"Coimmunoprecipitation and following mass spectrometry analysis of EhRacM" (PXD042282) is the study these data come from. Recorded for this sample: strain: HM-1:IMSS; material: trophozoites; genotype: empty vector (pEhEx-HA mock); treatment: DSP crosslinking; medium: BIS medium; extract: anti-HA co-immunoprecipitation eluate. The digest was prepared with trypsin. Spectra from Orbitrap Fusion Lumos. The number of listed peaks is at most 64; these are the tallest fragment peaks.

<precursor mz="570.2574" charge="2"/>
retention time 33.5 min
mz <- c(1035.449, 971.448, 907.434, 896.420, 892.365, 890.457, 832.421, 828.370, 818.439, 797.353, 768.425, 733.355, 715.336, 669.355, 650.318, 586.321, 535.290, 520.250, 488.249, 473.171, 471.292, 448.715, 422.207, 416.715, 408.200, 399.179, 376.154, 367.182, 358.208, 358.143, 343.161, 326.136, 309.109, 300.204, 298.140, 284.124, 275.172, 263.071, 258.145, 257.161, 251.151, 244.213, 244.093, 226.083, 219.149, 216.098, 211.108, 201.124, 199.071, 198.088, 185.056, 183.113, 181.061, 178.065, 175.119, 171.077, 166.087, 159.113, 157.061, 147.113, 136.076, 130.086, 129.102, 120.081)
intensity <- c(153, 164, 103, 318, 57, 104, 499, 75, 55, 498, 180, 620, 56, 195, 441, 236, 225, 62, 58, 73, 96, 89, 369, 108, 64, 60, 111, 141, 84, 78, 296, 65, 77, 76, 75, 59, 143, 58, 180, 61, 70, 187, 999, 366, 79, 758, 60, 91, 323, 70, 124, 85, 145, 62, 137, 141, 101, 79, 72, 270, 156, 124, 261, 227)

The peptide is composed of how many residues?
It contains 9 residues.

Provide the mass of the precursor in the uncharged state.
1138.500 Da, found by subtracting 1.00728 from the m/z and multiplying the difference by 2.

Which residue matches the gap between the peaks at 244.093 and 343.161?
With a residue mass of 99.068, valine (V) matches the gap of 99.068.

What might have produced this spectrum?
NEVM(+15.99)DLM(+15.99)QK
Estimated confidence: secure

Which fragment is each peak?
y1-H2O 129.102
y1-NH3 130.086
y1 147.113
a2 216.098
b2-H2O 226.083
b2 244.093
y2-H2O 257.161
y2-NH3 258.145
internal-M(+15.99)D 263.071
y2 275.172
b3-NH3 326.136
b3 343.161
internal-EVM(+15.99)-H2O 358.143
y3-CH4SO 358.208
y6-CH4SO^2 367.182
internal-EVM(+15.99) 376.154
y6^2 399.179
y7-CH4SO^2 416.715
y3 422.207
y7^2 448.715
y4-CH4SO 471.292
b4-NH3 473.171
y4 535.290
y5-CH4SO 586.321
y5 650.318
y6-CH4SO 733.355
y6 797.353
y7-CH4SO 832.421
y7 896.420